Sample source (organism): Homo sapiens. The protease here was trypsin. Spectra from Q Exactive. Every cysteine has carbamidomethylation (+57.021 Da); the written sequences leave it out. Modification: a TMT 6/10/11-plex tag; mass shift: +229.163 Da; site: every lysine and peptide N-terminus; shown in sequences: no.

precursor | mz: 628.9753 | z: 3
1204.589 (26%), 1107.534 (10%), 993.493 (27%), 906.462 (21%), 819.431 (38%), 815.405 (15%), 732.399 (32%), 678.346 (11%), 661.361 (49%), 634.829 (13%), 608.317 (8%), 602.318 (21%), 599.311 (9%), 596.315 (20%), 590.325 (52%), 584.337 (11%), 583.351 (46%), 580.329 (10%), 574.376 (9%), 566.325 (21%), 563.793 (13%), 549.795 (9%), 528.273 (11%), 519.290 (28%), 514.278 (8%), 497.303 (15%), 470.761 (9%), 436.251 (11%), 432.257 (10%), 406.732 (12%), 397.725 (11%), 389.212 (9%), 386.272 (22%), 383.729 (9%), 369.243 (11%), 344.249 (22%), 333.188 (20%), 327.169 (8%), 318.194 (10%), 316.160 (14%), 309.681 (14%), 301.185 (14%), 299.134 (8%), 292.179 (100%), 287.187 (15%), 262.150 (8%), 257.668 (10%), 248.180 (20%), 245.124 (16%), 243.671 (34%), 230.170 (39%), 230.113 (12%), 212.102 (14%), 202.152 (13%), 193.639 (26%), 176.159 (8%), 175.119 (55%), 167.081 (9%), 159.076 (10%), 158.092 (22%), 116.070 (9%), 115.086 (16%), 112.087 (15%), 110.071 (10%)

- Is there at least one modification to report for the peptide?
  Yes, it bears phosphorylation on S3.

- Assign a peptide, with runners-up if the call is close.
  RQS[Phospho]PNSSSAAASVASR (99%)

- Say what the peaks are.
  [(112.087, "imm(R-NH3)"), (158.092, "y1-NH3"), (159.076, "internal SA"), (175.119, "y1"), (193.639, "b1^2+"), (212.102, "internal PN"), (230.113, "internal SAA"), (230.170, "intact tag"), (245.124, "y2-NH3"), (257.668, "b2^2+"), (262.150, "y2"), (292.179, "b3-H3PO4^2+"), (299.134, "internal PNS"), (316.160, "y3-NH3"), (333.188, "y3"), (386.272, "b1"), (397.725, "b5-H3PO4^2+"), (432.257, "y4"), (497.303, "b2-NH3"), (519.290, "y5"), (528.273, "b8-H3PO4^2+"), (563.793, "b9-H3PO4^2+"), (583.351, "b3-H3PO4"), (590.325, "y6"), (596.315, "precursor-H3PO4^3+"), (599.311, "b10-H3PO4^2+"), (634.829, "b11-H3PO4^2+"), (661.361, "y7"), (678.346, "b12-H3PO4^2+"), (732.399, "y8"), (819.431, "y9"), (906.462, "y10"), (993.493, "y11"), (1107.534, "y12"), (1204.589, "y13")]

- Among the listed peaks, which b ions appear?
  b1 and b2.

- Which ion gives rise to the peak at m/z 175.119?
  The m/z 175.119 peak is y1, meaning the last residue (R), charge 1+.